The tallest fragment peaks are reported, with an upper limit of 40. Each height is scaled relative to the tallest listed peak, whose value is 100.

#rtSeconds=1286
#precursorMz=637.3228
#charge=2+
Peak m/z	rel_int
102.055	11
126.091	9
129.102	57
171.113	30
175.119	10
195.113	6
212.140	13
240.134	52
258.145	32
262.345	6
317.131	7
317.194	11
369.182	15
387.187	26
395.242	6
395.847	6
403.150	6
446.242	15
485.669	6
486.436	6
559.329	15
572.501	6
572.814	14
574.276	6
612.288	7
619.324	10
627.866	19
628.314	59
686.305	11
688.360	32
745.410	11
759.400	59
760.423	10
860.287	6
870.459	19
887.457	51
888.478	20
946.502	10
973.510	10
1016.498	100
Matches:
- [+42.0106]-SKEQAELEAAR | 99%
PTMs: acetylation on the N-terminus
Calculated mass: 1272.6310 Da
From protein: Plectin (PLEC, Q15149)
Measured neutral mass: 1272.631 Da
Fragment assignments: 1016.50 y9 | 628.31 prec-H2O(2+) | 759.40 y7 | 240.13 b2-H2O | 887.46 y8 | 258.15 b2 | 688.36 y6 | 387.19 b3 | 317.19 y3 | 102.06 a1 | 175.12 y1

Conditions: The material is from Homo sapiens. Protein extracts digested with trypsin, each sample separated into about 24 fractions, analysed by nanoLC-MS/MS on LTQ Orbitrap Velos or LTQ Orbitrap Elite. Enzymatic digestion was performed using trypsin. Fragmentation | HCD.